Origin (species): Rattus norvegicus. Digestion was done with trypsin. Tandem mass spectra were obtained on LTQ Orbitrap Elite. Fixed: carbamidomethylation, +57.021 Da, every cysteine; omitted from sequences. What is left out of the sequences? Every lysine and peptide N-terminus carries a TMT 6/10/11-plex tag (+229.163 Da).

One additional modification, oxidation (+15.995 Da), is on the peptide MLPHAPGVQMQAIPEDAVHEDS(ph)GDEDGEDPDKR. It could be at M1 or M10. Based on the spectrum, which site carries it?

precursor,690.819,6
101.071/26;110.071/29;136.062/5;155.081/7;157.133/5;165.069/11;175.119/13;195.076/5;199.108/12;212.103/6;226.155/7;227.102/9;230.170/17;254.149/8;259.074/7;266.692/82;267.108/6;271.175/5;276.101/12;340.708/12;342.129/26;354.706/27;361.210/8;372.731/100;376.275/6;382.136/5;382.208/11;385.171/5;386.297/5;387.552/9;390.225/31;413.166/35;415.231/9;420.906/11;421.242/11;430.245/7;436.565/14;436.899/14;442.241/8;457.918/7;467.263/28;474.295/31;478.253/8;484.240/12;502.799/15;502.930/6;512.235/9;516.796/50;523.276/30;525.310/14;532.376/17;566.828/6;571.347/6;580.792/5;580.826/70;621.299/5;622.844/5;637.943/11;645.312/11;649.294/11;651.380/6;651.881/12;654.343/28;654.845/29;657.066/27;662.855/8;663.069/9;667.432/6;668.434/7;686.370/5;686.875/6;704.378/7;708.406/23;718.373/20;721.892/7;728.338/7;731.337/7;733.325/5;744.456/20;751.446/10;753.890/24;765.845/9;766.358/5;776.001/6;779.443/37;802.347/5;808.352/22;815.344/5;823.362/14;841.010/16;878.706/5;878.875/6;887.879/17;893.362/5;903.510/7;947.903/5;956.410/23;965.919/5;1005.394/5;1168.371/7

The modification is assigned to M10: MLPHAPGVQM(ox)QAIPEDAVHEDS(ph)GDEDGEDPDKR. The ions b8(2+) at 516.796, b9(2+) at 580.826 and b5 at 779.443 fit M10 and not M1.

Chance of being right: 0.99
Peak assignments: 372.73 [y4(2+)] | 266.69 [y2(2+)] | 580.83 [b9(2+)] | 516.80 [b8(2+)] | 779.44 [b5] | 413.17 [internal-PEDA] | 474.30 [b2] | 390.23 [b5(2+)] | 523.28 [y7(2+)] | 110.07 [imm H] | 654.85 [b10(2+) M+1] | 467.26 [b7(2+)] | 654.34 [b10(2+)] | 354.71 [b4(2+)] | 101.07 [imm Q] | 342.13 [internal-PED] | 753.89 [b12(2+)] | 708.41 [b4] | 956.41 [y15-H3PO4(2+)] | 718.37 [b11(2+)] | 744.46 [y4] | 230.17 [whole tag] | 887.88 [y14-H3PO4(2+)] | 532.38 [y2] | 841.01 [y20(3+)] | 823.36 [y13-H3PO4(2+)] | 175.12 [y1] | 199.11 [internal-PE-CO] | 276.10 [internal-QM(ox)] | 382.21 [internal-PGVQ] | 421.24 [y5-H2O(2+)] | 645.31 [y9(2+)] | 649.29 [internal-PEDAVH] | 751.45 [a5] | 512.24 [internal-PEDAV] | 765.85 [y12-H3PO4(2+)] | 227.10 [internal-PE] | 254.15 [internal-PGV] | 361.21 [b1] | 731.34 [y11(2+)] | 155.08 [internal-PG] | 430.25 [y5(2+)] | 267.11 [internal-HE] | 571.35 [b3] | 878.71 [y21(3+)] | 1005.39 [y15(2+)] | 580.79 [y8(2+)] | 382.14 [internal-HED]